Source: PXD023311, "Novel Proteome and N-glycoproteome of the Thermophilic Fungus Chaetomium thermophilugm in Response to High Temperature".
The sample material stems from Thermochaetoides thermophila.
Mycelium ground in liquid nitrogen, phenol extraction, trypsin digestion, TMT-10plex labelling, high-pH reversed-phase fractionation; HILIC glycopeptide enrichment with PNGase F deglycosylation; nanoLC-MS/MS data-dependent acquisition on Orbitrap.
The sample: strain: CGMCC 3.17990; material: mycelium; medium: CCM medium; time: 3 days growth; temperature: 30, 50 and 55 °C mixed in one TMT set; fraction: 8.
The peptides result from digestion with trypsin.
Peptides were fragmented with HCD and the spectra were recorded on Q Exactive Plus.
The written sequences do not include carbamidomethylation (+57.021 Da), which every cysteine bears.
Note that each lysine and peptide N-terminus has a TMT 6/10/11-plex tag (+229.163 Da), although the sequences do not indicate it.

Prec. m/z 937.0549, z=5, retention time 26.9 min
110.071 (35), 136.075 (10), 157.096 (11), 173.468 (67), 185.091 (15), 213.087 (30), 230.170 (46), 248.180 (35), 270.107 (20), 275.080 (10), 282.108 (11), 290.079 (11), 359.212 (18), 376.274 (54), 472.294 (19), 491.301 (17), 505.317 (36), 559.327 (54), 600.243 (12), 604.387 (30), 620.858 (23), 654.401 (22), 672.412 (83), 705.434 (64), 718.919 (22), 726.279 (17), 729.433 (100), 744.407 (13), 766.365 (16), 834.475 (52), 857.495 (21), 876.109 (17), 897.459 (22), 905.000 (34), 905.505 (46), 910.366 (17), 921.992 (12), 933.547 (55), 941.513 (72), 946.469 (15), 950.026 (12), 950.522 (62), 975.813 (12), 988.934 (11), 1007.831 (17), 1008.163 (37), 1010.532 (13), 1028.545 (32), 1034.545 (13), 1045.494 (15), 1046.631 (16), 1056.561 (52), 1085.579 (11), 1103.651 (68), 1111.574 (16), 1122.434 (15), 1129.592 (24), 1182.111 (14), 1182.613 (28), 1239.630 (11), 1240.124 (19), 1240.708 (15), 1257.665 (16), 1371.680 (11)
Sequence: ELSLGPDSTQNCEPSPDFNGGHPDPNLTYAHGLVETVEK at M+1 (confidence 50%) / ELSLGPDSTQNCEPSPDFN[Deamidated]GGHPDPNLTYAHGLVETVEK (confidence 35%)
The 1 Da shift has two readings: isotope or deamidation.
Protein match: Phosphoglucomutase (CTHT_0010310, G0S0K2)
Residues: 231-269
Protein's organism: Chaetomium thermophilum
Observed mass: 4680.238 Da (M+1 peak)
Fragment matches (first sequence): 110.07 [imm(H)]; 136.08 [imm(Y)]; 157.10 [internal PS-CO]; 185.09 [internal PS]; 213.09 [internal PD]; 230.17 [cleaved tag]; 270.11 [internal GPD]; 275.08 [internal NC]; 290.08 [internal CE]; 359.21 [b1]; 376.27 [y1]; 472.29 [b2]; 505.32 [y2]; 559.33 [b3]; 604.39 [y3]; 620.86 [y9^2+]; 654.40 [b4-H2O]; 672.41 [b4]; 705.43 [y4]; 729.43 [b5]; 834.48 [y5]; 933.55 [y6]; 941.51 [b7]; 950.52 [y15^2+]; 1010.53 [b8-H2O]; 1028.55 [b8]; 1046.63 [y7]; 1056.56 [y17^2+]; 1103.65 [y8]; 1111.57 [b9-H2O]; 1129.59 [b9]; 1182.11 [y20^2+]; 1182.61 [y20^2+ 13C]; 1239.63 [b10-H2O]; 1240.71 [y9]